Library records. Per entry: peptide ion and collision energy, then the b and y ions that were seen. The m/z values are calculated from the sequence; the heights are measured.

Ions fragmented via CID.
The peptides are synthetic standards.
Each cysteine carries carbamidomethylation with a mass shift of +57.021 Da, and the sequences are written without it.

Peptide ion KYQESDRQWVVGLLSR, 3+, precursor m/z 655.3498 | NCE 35
(275.137 20) = b4++, (292.166 30) = b2+
(375.235 20) = y3+, (420.224 10) = b3+
(454.217 20) = b7++, (488.319 50) = y4+
(518.246 20) = b8++, (545.341 190) = y5+
(549.267 20) = b4+, (607.362 240) = y10++
(611.286 80) = b9++, (644.409 320) = y6+
(660.820 20) = b10++, (664.875 20) = y11++
(708.391 150) = y12++, (710.354 100) = b11++
(738.865 30) = b12++, (743.477 90) = y7+
(751.326 60) = b6+, (772.913 170) = y13++
(795.407 30) = b13++, (836.942 390) = y14++
(918.474 1000) = y15++, (929.557 30) = y8+
(1057.615 20) = y9+

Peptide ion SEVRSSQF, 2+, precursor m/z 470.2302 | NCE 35
(166.086 380) = y1+, (217.082 360) = b2+
(294.145 90) = y2+, (316.150 60) = b3+
(323.661 20) = b6++, (362.193 20) = y6++
(381.177 30) = y3+, (387.691 460) = b7++
(426.714 40) = y7++, (559.283 70) = b5+
(624.310 180) = y5+, (646.315 150) = b6+
(723.378 470) = y6+, (774.374 1000) = b7+

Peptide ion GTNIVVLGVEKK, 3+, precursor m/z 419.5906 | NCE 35
(159.076 177) = b2+, (252.163 16) = y4++
(273.119 32) = b3+, (275.208 113) = y2+
(280.674 81) = y5++, (337.216 161) = y6++
(386.203 210) = b4+, (404.250 48) = y3+
(436.284 403) = y8++, (485.272 16) = b5+
(492.826 468) = y9++, (503.319 32) = y4+
(549.848 1000) = y10++, (555.830 32) = b11++
(560.340 242) = y5+, (584.340 16) = b6+
(673.424 65) = y6+

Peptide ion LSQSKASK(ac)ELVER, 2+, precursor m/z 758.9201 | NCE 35
(304.162 70) = y2+, (308.177 10) = b6++
(329.182 20) = b3+, (403.230 90) = y3+
(408.235 30) = y6++, (416.214 110) = b4+
(487.269 30) = y8++, (501.267 20) = b9++
(516.314 130) = y4+, (544.309 440) = b5+
(551.317 60) = y9++, (557.809 20) = b10++
(594.833 110) = y10++, (607.343 10) = b11++
(615.346 100) = b6+, (645.357 140) = y5+
(658.862 160) = y11++, (702.378 210) = b7+
(815.462 110) = y6+, (872.484 70) = b8+
(902.494 410) = y7+, (973.531 1000) = y8+
(1001.526 60) = b9+, (1101.626 130) = y9+
(1114.610 80) = b10+, (1188.658 140) = y10+
(1213.679 50) = b11+, (1342.721 60) = b12+

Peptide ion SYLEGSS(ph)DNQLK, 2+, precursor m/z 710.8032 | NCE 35
(251.103 290) = b2+, (260.197 110) = y2+
(364.187 290) = b3+, (388.255 60) = y3+
(392.665 20) = y6++, (436.181 20) = y7++
(464.692 50) = y8++, (493.229 390) = b4+
(502.298 130) = y4+, (529.214 80) = y9++
(550.251 110) = b5+, (585.756 1000) = y10++
(617.325 650) = y5+, (637.283 160) = b6+
(667.287 90) = y11++, (784.324 190) = y6+
(871.356 140) = y7+, (919.308 60) = b8+
(928.377 870) = y8+, (1033.351 30) = b9+
(1057.420 200) = y9+, (1161.410 40) = b10+
(1170.504 130) = y10+, (1274.494 150) = b11+

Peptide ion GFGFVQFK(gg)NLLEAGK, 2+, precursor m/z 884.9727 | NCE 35
(262.119 50) = b3+, (275.171 240) = y3+
(372.716 60) = y7++, (404.214 440) = y4+
(409.187 160) = b4+, (493.785 10) = y8++
(508.255 230) = b5+, (517.298 350) = y5+
(567.319 50) = y9++, (626.827 20) = b10++
(630.382 230) = y6+, (631.349 120) = y10++
(636.314 120) = b6+, (680.883 250) = y11++
(683.369 10) = b11++, (744.425 850) = y7+
(747.891 40) = b12++, (754.417 250) = y12++
(783.382 950) = b7+, (811.920 60) = b14++
(856.462 80) = y14++, (986.563 740) = y8+
(1025.520 360) = b8+, (1133.631 1000) = y9+
(1139.563 90) = b9+, (1252.647 180) = b10+
(1261.690 920) = y10+, (1360.758 360) = y11+
(1365.731 370) = b11+, (1494.774 280) = b12+
(1507.827 10) = y12+, (1564.848 30) = y13+
(1565.811 230) = b13+, (1622.833 50) = b14+

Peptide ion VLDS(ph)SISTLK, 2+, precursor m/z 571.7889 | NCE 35
(213.160 130) = b2+, (260.197 70) = y2+
(281.184 10) = y5++, (324.700 20) = y6++
(328.187 60) = b3+, (361.245 70) = y3+
(408.199 20) = y7++, (448.277 210) = y4+
(465.713 50) = y8++, (495.185 50) = b4+
(522.255 1000) = y9++, (561.361 60) = y5+
(648.393 70) = y6+, (695.301 40) = b6+
(782.333 10) = b7+, (815.391 70) = y7+
(883.381 30) = b8+, (930.418 410) = y8+
(996.465 50) = b9+, (1043.502 30) = y9+

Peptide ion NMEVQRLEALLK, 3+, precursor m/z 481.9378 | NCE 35
(246.091 70) = b2+, (375.133 20) = b3+
(379.684 10) = b6++, (421.777 40) = y7++
(444.318 70) = y4+, (535.340 240) = y9++
(573.361 20) = y5+, (599.861 1000) = y10++
(665.382 70) = y11++, (686.445 10) = y6+